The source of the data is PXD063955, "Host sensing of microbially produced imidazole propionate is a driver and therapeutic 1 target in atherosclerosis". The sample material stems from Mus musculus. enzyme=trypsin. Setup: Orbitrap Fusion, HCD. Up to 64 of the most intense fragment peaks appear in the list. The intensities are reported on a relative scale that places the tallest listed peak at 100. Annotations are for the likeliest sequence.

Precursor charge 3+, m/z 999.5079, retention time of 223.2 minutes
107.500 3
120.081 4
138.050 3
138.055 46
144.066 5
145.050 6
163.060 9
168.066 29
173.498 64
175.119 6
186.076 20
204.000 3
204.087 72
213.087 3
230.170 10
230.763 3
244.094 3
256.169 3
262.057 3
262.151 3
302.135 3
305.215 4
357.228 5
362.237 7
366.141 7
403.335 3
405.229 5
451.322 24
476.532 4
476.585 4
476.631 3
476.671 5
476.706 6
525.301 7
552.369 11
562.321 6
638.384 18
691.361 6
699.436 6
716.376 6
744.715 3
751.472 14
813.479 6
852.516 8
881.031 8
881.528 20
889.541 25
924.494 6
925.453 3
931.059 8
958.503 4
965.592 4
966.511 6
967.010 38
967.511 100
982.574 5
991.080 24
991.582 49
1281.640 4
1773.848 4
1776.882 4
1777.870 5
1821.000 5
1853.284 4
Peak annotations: 451.322 y1+ +K[TMTpro], 552.369 y2+ +T, 699.436 y3+ +F, 813.479 y4+ +N, 362.237 b1+ +[TMTpro]-G, 525.301 b2+ +Y, 638.384 b3+ +L, 751.472 b4+ +L, 852.516 b5+ +T, 965.592 b6+ +L, 138.055 HexNAc fragment oxonium, 144.066 HexNAc fragment oxonium, 168.066 HexNAc-2H2O oxonium, 186.076 HexNAc-H2O oxonium, 204.087 HexNAc oxonium, 366.141 HexHexNAc oxonium, 889.541 Y0++, 991.080 Y1++, 120.081 imm(F), 305.215 intact tag, 991.582 Y1++ isotope
Sequence: [TMTpro]-GYLLTLN[Glycan:HexNAc2Hex5]FTK[TMTpro] isolated at M+2 (90%)
Modified residues: a TMTpro tag on the N-terminus, an N-glycan of composition HexNAc2Hex5 on N7 and a TMTpro tag on K10
Formula: C118[13C]14H214N16[15N]4O56
Matched intensity: 49%
Source protein: Lysosome-associated membrane glycoprotein 1 (Lamp1, P11438)
Taxon: Mus musculus
Measured neutral mass: 2995.502 Da (M+2 peak)